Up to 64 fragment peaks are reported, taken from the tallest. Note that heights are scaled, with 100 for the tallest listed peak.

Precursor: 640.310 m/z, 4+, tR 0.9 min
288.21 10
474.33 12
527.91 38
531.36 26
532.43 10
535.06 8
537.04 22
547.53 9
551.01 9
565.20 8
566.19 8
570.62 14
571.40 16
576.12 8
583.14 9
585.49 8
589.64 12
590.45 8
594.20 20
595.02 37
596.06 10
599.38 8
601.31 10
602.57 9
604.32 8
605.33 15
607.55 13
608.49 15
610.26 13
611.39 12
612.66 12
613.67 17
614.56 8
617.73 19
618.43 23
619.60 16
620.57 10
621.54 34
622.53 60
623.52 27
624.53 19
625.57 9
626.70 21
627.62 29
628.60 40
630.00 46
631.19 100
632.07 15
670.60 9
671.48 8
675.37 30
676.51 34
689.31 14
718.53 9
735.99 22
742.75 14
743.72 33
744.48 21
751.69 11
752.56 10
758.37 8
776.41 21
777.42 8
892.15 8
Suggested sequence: VETHNHPTAISPWP(+15.99)GAATGSGGEIR - possible, 40%; else VETHNHPTAISPW(+15.99)PGAATGSGGEIR - unlikely, 15%; else VETHNHPTAISP(+15.99)WPGAATGSGGEIR - unlikely, 10%; else something else - unlikely, 35%
The fragments leave the site open.
Annotated peaks for the first candidate:
y2: 288.21
y4: 474.33
y5: 531.36
y6: 618.43
y7: 675.37
y8: 776.41
y22^3: 743.72
b10^2: 551.01
b13^2: 735.99
b17^2: 892.15
b11-18^2: 585.49
y5 isotope: 532.43
y8 isotope: 777.42

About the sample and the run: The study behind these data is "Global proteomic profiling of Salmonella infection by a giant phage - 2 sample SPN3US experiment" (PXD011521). The protease used was trypsin. Mass spectrometer: LTQ Orbitrap Velos. Low-resolution MS/MS; allow 0.5 m/z on fragment masses.